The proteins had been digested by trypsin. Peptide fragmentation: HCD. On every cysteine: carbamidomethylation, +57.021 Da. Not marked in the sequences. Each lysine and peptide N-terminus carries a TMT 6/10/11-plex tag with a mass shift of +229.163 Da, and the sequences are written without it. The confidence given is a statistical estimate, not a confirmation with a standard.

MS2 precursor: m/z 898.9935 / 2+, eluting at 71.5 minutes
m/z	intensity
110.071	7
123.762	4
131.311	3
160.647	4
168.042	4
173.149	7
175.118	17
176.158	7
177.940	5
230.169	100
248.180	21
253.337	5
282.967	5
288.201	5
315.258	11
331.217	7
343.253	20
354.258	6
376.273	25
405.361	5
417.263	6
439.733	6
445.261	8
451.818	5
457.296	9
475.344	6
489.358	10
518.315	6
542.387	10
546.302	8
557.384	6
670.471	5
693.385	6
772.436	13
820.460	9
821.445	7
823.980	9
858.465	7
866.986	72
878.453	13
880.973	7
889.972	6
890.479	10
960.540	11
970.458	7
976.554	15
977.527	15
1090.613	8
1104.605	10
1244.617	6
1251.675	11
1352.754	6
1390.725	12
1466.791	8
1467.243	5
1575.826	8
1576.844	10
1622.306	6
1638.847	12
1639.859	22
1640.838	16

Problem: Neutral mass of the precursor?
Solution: 1795.972 Da = 2 × (m/z − 1.00728).

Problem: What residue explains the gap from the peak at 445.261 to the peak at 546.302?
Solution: The residue mass of threonine (T) is 101.048, which matches the gap of 101.041.

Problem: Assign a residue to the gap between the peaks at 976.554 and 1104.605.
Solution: Delta = 128.051; match: glutamine (Q) (residue mass 128.059).

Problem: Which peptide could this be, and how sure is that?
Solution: TNTFQGVIFQGSIR (confident, 99%)

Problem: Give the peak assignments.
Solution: 175.118 y1, 230.169 cleaved tag, 288.201 y2, 331.217 b1, 417.263 a2, 445.261 b2, 518.315 a3, 546.302 b3, 693.385 b4, 820.460 y7, 821.445 b5, 878.453 b6, 890.479 prec-NH3²⁺, 976.554 y9, 977.527 b7, 1090.613 b8, 1104.605 y10, 1251.675 y11, 1352.754 y12, 1466.791 y13

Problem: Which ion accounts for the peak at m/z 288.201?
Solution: The identity of the m/z 288.201 peak is y2: the last 2 residues (IR), charge 1+.